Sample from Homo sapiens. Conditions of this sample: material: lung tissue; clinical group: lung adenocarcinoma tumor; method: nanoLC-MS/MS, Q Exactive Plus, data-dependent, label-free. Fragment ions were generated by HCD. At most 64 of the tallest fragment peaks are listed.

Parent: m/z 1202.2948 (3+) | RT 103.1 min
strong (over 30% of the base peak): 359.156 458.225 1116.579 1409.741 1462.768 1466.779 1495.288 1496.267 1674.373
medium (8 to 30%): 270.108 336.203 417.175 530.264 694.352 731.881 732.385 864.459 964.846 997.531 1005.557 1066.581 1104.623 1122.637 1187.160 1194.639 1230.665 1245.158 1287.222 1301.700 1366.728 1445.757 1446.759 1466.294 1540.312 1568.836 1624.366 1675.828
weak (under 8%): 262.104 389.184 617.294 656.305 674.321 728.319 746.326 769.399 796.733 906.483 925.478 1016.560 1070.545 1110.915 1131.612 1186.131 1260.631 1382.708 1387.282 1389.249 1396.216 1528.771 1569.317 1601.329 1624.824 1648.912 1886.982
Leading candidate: ASVPDGFLSELTQQLAQATGKPPQYIAVHVVPDQ (prob. 90%)
Elemental formula: C162H254N42O51
Monoisotopic mass: 3603.8573 Da
Mass error: +1.5 ppm
Bond coverage: 13 of 33
From protein: Macrophage migration inhibitory factor (MIF, P14174)
Protein's organism: Homo sapiens
Measured neutral mass: 3603.863 Da
Residues whose order the peaks leave open: A1-V3, P4-F7, S9-E10, L15-K21, P22-I26, A27-V28, H29-V30, D33-Q34
Explained peaks: y2 at 262.10, PDG internal at 270.11, VHV internal at 336.20, y3 at 359.16, PQY internal at 389.18, PDGF internal at 417.18, y4 at 458.23, PDGFL internal at 530.26, PDGFLS internal at 617.29, b7-H2O at 656.31, b7 at 674.32, y6 at 694.35, y13²⁺ at 731.88, y13²⁺+i at 732.39, y8 at 864.46, y20²⁺ at 1066.58, y31³⁺ at 1116.58, y22-NH3²⁺ at 1186.13, y22²⁺ at 1194.64, y23²⁺ at 1245.16, y24²⁺ at 1301.70, y26²⁺ at 1409.74, y13-NH3 at 1445.76, y13-NH3+i at 1446.76, y13 at 1462.77, y27²⁺ at 1466.29, y31²⁺ at 1674.37